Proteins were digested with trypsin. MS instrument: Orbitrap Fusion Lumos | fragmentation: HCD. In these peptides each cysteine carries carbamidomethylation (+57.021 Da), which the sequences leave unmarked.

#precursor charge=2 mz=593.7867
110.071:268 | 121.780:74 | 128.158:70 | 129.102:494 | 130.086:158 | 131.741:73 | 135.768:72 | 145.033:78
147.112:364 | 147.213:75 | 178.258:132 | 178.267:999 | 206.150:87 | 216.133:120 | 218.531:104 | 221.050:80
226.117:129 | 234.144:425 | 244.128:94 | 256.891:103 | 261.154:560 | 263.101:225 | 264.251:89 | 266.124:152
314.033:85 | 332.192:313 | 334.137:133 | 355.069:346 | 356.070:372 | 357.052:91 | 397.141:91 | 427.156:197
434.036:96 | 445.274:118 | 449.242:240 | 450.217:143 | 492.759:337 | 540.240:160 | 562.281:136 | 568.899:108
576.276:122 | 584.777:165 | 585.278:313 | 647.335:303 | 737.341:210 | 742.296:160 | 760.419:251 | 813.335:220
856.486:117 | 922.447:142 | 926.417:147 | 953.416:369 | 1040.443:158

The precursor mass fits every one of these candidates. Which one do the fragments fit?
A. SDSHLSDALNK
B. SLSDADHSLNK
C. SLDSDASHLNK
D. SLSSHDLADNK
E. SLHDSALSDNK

Chosen: A (SDSHLSDALNK). Number of matched b and y ions: 12 for A, 5 for B, 4 for C, 4 for D and 5 for E.

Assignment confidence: firm, 99%
Annotated peaks: [(110.071, "Imm-H"), (129.102, "y1-H2O"), (130.086, "y1-NH3"), (147.112, "y1"), (244.128, "y2-NH3"), (261.154, "y2"), (427.156, "b4"), (445.274, "y4"), (449.242, "y8^2+"), (492.759, "y9^2+"), (540.240, "b5"), (584.777, "p-H2O^2+"), (585.278, "p-NH3^2+"), (647.335, "y6"), (742.296, "b7"), (760.419, "y7"), (813.335, "b8"), (926.417, "b9")]